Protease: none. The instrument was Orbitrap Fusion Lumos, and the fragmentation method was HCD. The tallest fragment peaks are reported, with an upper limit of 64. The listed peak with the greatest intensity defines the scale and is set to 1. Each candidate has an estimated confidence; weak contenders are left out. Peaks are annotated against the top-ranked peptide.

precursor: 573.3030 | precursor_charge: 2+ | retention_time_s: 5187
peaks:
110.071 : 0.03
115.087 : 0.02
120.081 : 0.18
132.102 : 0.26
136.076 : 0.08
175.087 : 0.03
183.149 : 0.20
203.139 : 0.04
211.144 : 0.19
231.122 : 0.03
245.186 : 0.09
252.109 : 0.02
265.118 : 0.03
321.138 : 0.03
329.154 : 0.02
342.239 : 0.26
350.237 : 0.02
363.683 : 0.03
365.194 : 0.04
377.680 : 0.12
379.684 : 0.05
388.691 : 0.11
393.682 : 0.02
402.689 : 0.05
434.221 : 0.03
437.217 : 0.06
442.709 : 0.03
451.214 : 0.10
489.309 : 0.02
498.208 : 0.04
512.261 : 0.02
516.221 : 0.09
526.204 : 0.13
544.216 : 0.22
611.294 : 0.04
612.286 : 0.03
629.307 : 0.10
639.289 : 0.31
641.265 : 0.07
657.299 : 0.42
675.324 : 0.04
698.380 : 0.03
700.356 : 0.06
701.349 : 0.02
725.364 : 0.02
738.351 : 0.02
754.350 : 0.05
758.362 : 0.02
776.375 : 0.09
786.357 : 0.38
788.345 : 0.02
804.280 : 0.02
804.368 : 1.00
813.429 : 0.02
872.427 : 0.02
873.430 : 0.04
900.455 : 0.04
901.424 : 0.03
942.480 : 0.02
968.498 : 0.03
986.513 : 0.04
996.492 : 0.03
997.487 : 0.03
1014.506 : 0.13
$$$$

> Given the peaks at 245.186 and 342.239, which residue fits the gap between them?
Measured gap 97.053 versus residue mass 97.053: a match to proline (P).

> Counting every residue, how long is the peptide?
The peptide is 9 residues long.

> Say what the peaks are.
110.071 = imm(H); 120.081 = imm(F); 132.102 = y1+; 136.076 = imm(Y); 183.149 = int(PL-CO); 211.144 = int(PL); 245.186 = y2+; 252.109 = int(NH); 265.118 = a2+; 329.154 = b5++; 342.239 = y3+; 365.194 = int(NHI); 393.682 = b6-H2O++; 402.689 = b6++; 451.214 = b7++; 489.309 = y4+; 512.261 = int(NHIF); 516.221 = a4+; 526.204 = b4-H2O+; 544.216 = b4+; 629.307 = a5+; 639.289 = b5-H2O+; 657.299 = b5+; 776.375 = a6+; 786.357 = b6-H2O+; 804.368 = b6+; 873.430 = a7+; 901.424 = b7+; 986.513 = a8+; 996.492 = b8-H2O+; 997.487 = b8-NH3+; 1014.506 = b8+

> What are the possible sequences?
EYNHIFPLL
ID confidence: confident, 99%